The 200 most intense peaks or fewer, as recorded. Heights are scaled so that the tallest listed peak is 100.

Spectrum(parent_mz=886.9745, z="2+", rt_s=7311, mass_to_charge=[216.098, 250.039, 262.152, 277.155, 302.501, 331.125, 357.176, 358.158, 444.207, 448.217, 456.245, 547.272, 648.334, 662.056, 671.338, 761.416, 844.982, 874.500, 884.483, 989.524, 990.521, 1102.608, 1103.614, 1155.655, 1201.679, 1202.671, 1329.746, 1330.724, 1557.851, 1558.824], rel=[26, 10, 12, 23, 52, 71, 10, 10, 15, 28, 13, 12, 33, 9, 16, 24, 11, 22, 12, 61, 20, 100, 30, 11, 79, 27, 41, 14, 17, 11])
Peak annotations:
262.152  y2 +SR
448.217  y4 +GE
648.334  y6 +TV
761.416  y7 +L
874.500  y8 +L
989.524  y9 +D
1102.608  y10 +I
1201.679  y11 +V
1329.746  y12 +Q
1557.851  y14 +DL
216.098  b2 +SQ
331.125  b3 +D
444.207  b4 +L
671.338  b6 +QV
357.176  internal QDL
456.245  internal DLQV
990.521  y9 isotope
1103.614  y10 isotope
Peptide: SQDLQVIDLLTVGESR [99%]
Calculated monoisotopic mass: 1771.9316 Da | Intensity explained: 75% | Bonds covered: 11 of 15 | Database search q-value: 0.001 | Peptide ends: one end was not made by the enzyme

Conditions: The biological material was derived from Homo sapiens. Experimental condition: method: label-free LC-MS/MS, Q Exactive HF-X. Digestion was done with trypsin. The spectra were recorded with HCD fragmentation.